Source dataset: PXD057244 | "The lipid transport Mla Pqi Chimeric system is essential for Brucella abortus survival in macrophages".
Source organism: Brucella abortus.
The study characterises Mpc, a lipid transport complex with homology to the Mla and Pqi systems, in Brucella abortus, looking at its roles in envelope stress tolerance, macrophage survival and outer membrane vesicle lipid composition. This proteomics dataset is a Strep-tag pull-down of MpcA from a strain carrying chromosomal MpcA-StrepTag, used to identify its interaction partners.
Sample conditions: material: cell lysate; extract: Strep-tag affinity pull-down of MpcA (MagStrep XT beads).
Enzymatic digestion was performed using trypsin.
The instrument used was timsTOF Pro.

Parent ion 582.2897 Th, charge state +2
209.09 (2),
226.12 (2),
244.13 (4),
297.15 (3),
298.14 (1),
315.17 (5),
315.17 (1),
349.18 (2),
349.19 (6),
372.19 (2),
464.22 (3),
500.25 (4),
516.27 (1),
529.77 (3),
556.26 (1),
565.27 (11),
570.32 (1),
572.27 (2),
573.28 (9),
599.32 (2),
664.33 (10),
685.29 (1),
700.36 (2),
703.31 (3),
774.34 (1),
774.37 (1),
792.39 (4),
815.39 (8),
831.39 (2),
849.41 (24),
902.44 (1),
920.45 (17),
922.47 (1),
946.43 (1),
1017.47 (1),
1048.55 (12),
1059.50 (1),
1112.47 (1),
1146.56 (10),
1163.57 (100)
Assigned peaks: 226.12 is b2-H2O | 244.13 is b2 | 297.15 is b3-H2O | 298.14 is b3-NH3 | 315.17 is b3 | 349.19 is y3 | 372.19 is b4 | 464.22 is y4 | 500.25 is b5 | 516.27 is y10-NH3^2+ | 565.27 is y5 | 573.28 is precursor-H2O^2+ | 599.32 is b6 | 664.33 is y6 | 700.36 is b7 | 774.37 is y7-H2O | 792.39 is y7 | 815.39 is b8 | 849.41 is y8 | 902.44 is y9-H2O | 920.45 is y9 | 946.43 is b9 | 1017.47 is b10 | 1048.55 is y10 | 1163.57 is precursor
Ranking:
1. DKAGQVTDMAK, very strong
PTMs: none; Elemental formula: C47H82N14O18S; Precursor mass error: -0.3 ppm; Bond coverage: 10 of 10; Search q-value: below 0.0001; Species: Brucella abortus; Order not shown by the fragments: none